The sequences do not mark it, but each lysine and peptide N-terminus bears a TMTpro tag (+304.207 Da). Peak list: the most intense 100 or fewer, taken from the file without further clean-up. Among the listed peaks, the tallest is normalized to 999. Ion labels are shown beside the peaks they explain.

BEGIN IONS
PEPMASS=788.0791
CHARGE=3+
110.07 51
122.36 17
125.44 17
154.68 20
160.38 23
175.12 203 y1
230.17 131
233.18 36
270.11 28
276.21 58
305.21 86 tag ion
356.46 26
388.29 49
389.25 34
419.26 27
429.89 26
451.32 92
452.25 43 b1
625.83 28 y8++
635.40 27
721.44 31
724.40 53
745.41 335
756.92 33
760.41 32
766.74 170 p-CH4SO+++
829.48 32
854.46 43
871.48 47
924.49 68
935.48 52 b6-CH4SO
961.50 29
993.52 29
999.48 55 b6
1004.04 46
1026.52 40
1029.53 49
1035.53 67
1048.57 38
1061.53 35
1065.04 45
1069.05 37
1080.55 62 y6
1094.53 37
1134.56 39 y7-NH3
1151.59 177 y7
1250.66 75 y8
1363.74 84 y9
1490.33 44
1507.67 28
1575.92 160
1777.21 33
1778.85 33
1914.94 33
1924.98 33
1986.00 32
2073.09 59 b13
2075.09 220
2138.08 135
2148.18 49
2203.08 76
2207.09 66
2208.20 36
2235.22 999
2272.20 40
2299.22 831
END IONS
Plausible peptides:
#1 M[Oxidation]GM[Oxidation]ETLLVANEDKDR 90%
Modifications: oxidation on M1 and oxidation on M3; Chemical formula: C86[13C]14H170N22[15N]4O34S2; Share of listed intensity explained: 20%; Cleavages seen: 7 of 14; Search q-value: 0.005; From protein: Liprin-beta-2 (Ppfibp2, O35711); Taxon: Mus musculus

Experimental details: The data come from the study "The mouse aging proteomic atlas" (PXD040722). The specimen is from Mus musculus. Proteins were cut into peptides with trypsin. Acquisition instrument: Orbitrap Fusion Lumos.